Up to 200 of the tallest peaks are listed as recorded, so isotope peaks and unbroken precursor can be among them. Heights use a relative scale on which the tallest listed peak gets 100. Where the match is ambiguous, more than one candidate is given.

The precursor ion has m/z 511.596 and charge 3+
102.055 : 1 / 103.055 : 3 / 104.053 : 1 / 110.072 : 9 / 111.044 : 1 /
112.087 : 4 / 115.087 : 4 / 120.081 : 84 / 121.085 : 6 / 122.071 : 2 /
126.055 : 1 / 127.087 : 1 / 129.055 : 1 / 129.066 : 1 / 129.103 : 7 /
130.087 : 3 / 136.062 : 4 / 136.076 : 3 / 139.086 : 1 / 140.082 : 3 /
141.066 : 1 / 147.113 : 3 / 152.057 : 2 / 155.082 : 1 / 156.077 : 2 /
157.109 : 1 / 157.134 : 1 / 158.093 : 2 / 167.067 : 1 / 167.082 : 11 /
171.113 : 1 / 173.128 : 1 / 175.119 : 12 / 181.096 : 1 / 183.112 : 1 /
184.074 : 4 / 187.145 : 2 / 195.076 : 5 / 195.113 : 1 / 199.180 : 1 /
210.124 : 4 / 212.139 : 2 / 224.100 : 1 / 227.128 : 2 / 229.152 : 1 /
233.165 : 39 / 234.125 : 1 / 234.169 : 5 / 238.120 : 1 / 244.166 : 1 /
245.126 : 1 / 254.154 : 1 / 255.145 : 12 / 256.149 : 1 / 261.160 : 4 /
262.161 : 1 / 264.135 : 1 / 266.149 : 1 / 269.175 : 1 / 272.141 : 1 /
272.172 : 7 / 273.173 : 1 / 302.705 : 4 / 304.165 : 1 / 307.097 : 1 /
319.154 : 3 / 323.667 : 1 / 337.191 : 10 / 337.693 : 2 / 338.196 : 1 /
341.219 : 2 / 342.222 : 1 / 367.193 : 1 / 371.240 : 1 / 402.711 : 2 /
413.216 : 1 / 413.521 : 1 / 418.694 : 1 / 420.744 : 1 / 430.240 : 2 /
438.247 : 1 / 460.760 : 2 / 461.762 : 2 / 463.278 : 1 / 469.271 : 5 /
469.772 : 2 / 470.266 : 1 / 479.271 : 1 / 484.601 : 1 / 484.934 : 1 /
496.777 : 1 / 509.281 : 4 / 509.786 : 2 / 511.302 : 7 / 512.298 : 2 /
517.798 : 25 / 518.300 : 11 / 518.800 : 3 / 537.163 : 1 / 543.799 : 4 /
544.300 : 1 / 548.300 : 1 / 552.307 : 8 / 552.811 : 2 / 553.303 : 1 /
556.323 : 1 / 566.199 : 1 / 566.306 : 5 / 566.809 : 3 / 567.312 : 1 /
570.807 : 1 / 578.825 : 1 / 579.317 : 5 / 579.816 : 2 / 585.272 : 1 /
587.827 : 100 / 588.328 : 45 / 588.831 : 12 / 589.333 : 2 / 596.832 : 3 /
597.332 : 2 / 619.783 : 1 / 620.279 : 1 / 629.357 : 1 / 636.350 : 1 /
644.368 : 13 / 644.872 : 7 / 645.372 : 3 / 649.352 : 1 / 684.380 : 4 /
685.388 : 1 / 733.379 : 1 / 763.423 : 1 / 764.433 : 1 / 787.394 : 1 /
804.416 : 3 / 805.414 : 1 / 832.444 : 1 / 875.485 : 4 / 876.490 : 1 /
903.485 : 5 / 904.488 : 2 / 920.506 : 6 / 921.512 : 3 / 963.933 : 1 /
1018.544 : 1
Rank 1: FIAS[Phospho]PPRGANAVPR
Est. probability: 0.99
Calculated monoisotopic mass: 1531.7661 Da
Intensity explained: 70%
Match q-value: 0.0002
From protein: ubiquitinyl hydrolase 1 (NCU00480, Q7RWU7)
Protein positions: 989-1002
Organism: Neurospora crassa
Interpreted peaks: 175.119 [y1], 272.172 [y2], 371.240 [y3], 556.323 [y5], 684.380 [y7], 420.744 [y8++], 469.271 [y9++], 517.798 [y10++], 261.160 [b2], 157.109 [y1-H2O], 158.093 [y1-NH3], 255.145 [y2-NH3], 920.506 [y9-NH3], 460.760 [y9-NH3++], 509.281 [y10-NH3++], 552.307 [y11-H3PO4++], 587.827 [y12-H3PO4++], 644.368 [y13-H3PO4++], 233.165 [a2], 129.066 [internal-GA], 171.113 [internal-AV], 195.113 [internal-PP], 479.271 [internal-PPRGA], 112.087 [imm(R-NH3)], 120.081 [imm(F)], 121.085 [imm(F) isotope], 234.169 [a2 isotope], 256.149 [y2-NH3 isotope], 262.161 [b2 isotope], 273.173 [y2 isotope], 469.772 [y9++ isotope], 509.786 [y10-NH3++ isotope], 518.300 [y10++ isotope], 518.800 [y10++ 2nd isotope], 552.811 [y11-H3PO4++ isotope], 588.328 [y12-H3PO4++ isotope], 588.831 [y12-H3PO4++ 2nd isotope], 589.333 [y12-H3PO4++ 3rd isotope], 644.872 [y13-H3PO4++ isotope], 645.372 [y13-H3PO4++ 2nd isotope], 685.388 [y7 isotope], 921.512 [y9-NH3 isotope]

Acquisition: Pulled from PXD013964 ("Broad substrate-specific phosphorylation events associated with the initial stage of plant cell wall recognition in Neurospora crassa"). Sample organism: Neurospora crassa. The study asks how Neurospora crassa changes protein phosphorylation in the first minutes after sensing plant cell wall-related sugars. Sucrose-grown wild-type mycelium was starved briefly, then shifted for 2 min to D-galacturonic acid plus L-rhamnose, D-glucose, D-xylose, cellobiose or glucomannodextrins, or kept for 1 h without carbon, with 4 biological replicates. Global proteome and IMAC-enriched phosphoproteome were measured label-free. Conditions of this sample: strain: FGSC 2489; genotype: wild type; medium: Vogel's salts, pre-grown on 2% sucrose; treatment: cellobiose; dose: 0.5%; time: 2 minute; extract: IMAC phosphopeptide enrichment. Protease for the digest: trypsin. Mass spectrometer: Q Exactive.